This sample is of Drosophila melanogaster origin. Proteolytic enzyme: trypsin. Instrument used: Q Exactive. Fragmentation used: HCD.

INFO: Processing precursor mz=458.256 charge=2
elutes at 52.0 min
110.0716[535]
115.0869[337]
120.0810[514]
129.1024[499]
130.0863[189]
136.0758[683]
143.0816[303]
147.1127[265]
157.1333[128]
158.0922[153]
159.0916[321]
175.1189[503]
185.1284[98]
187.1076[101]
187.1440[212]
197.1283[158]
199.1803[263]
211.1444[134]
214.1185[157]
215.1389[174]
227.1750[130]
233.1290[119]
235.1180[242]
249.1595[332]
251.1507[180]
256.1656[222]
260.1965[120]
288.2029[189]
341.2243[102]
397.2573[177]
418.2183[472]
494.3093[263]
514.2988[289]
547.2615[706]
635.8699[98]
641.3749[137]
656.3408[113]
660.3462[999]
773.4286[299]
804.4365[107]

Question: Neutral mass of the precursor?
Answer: 914.497 Da, the result of (m/z minus 1.00728) times 2.

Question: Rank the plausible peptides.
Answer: AAILEGWR
Reliability: 99%

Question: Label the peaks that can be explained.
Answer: [(115.0869, "a2"), (143.0816, "b2"), (158.0922, "y1-NH3"), (159.0916, "immonium W"), (175.1189, "y1"), (256.1656, "b3"), (418.2183, "y3"), (547.2615, "y4"), (660.3462, "y5"), (773.4286, "y6")]

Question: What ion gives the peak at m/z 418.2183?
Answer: m/z 418.2183 is identified as y3, representing the last 3 residues (GWR), charge 1+.

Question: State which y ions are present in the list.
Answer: y1, y3, y4, y5 and y6.